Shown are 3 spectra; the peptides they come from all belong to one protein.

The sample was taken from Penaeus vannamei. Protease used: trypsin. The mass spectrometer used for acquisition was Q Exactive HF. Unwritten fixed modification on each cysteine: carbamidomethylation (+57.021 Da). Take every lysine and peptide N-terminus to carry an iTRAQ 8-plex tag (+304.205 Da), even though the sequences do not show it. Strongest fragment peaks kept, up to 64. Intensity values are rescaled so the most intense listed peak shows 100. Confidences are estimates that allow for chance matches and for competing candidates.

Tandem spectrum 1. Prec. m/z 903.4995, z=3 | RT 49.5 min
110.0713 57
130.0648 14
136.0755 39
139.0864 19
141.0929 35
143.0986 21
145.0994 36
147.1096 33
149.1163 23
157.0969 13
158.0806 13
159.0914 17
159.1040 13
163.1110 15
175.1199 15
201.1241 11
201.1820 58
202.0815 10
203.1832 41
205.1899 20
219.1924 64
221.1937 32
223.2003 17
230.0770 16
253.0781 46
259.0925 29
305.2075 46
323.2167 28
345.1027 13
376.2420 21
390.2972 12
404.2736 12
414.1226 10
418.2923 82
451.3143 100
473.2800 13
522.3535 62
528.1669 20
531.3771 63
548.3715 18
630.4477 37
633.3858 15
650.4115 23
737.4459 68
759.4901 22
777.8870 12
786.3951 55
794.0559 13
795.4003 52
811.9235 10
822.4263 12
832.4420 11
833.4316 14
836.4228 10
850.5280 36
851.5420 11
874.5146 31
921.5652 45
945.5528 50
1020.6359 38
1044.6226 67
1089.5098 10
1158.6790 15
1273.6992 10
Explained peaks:
201.1241 int. LS
202.0815 int. NS
230.0770 int. ND
345.1027 int. NDD
390.2972 a1
418.2923 b1
451.3143 y1
522.3535 y2
531.3771 b2
630.4477 b3
633.3858 y3-NH3
650.4115 y3
737.4459 y4
759.4901 b4
850.5280 y5
874.5146 b5
921.5652 y6
945.5528 b6
1020.6359 y7
1044.6226 b7
1273.6992 b9
Candidate sequences:
1) LIVEDAVNDDNSVVALSQAK, probability 99%

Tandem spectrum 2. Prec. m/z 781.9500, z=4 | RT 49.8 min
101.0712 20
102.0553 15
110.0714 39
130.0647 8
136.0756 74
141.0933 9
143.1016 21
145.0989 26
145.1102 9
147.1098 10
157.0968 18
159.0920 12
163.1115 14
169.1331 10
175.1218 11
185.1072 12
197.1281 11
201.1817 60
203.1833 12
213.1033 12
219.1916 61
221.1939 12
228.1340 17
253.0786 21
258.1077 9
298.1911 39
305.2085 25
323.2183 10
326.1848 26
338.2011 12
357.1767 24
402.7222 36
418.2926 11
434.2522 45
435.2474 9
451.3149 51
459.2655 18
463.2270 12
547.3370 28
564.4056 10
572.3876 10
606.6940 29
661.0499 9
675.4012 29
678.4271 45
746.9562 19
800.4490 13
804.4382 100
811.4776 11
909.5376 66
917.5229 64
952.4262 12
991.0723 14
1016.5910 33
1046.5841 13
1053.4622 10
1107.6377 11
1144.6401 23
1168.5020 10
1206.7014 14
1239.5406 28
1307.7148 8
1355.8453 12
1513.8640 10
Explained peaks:
101.0712 imm(Q)
102.0553 imm(E)
110.0714 imm(H)
136.0756 imm(Y)
169.1331 int. PV-CO
197.1281 int. PV
228.1340 int. VQ
258.1077 int. QE
434.2522 b1
451.3149 y1
463.2270 int. PVEH
547.3370 b2
564.4056 y2
572.3876 y4²⁺
606.6940 y10³⁺
661.0499 y11³⁺
675.4012 b3
678.4271 y6²⁺
746.9562 y7²⁺
804.4382 b4
811.4776 y8²⁺
909.5376 y10²⁺
917.5229 b5
991.0723 y11²⁺
1016.5910 b6
1046.5841 y12-NH3²⁺
1144.6401 b7
1307.7148 b8
1355.8453 y6
Candidate sequences:
1) ELQELVQYPVEHPDKFLK, probability 99%

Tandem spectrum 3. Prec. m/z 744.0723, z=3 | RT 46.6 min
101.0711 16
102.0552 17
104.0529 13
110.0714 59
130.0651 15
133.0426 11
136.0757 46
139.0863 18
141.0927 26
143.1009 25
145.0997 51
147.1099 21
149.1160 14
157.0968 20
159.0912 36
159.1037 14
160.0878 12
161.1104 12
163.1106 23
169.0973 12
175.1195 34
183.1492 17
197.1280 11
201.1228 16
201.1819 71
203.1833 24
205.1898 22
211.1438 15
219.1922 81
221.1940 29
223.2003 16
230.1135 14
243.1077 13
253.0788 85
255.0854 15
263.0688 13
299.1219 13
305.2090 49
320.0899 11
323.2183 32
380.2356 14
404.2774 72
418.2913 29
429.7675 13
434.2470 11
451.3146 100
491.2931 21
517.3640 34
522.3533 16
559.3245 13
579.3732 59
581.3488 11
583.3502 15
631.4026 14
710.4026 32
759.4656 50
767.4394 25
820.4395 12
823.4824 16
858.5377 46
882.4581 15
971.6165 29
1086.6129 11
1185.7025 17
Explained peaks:
101.0711 imm(Q)
102.0552 imm(E)
104.0529 imm(M)
305.2090 intact tag
320.0899 int. M[Oxidation]DG
404.2774 b1
451.3146 y1
517.3640 b2
522.3533 y2
579.3732 y3
631.4026 b3
759.4656 b4
767.4394 y5
858.5377 b5
882.4581 y6
971.6165 b6
Candidate sequences:
1) VINQVLTEM[Oxidation]DGMGAK, probability 99%

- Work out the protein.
  vesicle-fusing ATPase (C7M84_002897, A0A423TPP0).

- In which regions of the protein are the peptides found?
  LIVEDAVNDDNSVVALSQAK (21-40), ELQELVQYPVEHPDKFLK (483-500), VINQVLTEMDGMGAK (595-609).

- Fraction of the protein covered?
  7%, that is 53 of 794 residues.